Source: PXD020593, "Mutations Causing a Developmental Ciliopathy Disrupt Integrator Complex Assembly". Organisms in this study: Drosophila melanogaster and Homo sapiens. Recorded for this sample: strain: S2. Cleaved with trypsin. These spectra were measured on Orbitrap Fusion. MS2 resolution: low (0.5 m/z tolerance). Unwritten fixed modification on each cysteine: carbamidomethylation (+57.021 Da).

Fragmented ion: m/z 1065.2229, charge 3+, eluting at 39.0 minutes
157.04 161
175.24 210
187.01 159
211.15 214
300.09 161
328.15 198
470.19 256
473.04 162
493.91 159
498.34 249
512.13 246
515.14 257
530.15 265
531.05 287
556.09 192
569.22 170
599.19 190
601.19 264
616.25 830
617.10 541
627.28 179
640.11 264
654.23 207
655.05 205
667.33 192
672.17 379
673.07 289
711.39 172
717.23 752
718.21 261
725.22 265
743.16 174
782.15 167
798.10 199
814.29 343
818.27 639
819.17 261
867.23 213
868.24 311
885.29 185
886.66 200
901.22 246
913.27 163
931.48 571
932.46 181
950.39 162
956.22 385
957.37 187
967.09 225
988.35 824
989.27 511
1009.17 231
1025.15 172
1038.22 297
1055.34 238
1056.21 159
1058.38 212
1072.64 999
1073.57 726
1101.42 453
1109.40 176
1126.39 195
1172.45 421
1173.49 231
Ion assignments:
b2-H2O or y1-H2O	157.04
b7-H2O	512.13
b7	530.15
y6-NH3 or b16(2+)	599.19
b8	601.19
y6	616.25
b9-H2O	654.23
b9	672.17
y7	717.23
y7 M+1	718.21
b10-H2O	725.22
b10	743.16
b11	814.29
y8	818.27
y8 M+1	819.17
b12-H2O	867.23
b12	885.29
y9	931.48
y9 M+1	932.46
b13	956.22
b13 M+1	957.37
y10	988.35
y10 M+1	989.27
b14	1055.34
b14 M+1	1056.21
y11	1101.42
b15	1126.39
y12	1172.45
y12 M+1	1173.49
Candidates: {"SSAAAAAAAAAAAVAAAGGNVNAAAVALGLTTPTGGER": "fairly confident, 90%"}
Modified residues: none; Theoretical neutral mass: 3192.6487 Da; Intensity explained: 53%; Bonds covered: 16 of 37; Organism: Drosophila melanogaster